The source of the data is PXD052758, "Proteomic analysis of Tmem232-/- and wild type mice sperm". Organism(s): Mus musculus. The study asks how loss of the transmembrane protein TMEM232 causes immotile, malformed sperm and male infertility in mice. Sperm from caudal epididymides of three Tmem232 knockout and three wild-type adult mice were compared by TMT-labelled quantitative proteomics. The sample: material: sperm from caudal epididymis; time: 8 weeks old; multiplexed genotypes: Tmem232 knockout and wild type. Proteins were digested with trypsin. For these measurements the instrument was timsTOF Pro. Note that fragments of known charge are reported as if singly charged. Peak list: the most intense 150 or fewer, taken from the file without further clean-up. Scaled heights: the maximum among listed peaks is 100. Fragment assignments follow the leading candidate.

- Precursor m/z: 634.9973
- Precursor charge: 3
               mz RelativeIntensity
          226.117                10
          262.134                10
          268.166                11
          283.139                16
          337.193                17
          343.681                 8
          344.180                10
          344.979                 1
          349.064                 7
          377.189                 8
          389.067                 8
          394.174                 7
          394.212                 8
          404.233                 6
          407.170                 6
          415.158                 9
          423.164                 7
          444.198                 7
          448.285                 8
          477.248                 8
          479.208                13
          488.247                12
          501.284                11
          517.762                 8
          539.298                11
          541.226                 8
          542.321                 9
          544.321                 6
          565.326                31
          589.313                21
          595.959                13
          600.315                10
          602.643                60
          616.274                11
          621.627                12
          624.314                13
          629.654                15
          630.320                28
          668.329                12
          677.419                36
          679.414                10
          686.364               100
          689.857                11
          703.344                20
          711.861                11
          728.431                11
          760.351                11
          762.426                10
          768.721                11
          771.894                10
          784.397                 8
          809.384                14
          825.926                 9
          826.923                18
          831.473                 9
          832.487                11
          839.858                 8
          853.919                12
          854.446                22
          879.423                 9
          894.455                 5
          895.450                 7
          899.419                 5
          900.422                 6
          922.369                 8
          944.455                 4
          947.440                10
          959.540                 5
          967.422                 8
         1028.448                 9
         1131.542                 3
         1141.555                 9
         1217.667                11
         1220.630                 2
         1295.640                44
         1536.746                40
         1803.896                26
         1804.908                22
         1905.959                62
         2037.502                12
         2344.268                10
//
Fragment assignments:
589.313  y4
686.364  y5 +P
343.681  y5++
944.455  y7 +EE
394.212  b3 +KHQ
677.419  b6 +VAL
831.473  b8 +PG
959.540  b9 +Q
879.423  y15-NH3++
377.189  b3-NH3
600.315  b11-H2O++
Candidates:
- KHQVALPGQEEPWDIR - good
Modified residues: none
Chemical formula: C85H131N25O25
Bond coverage: 6 of 15
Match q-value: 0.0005
Residues the ladder does not order: K1-Q3, V4-L6, P7-G8, W13-R16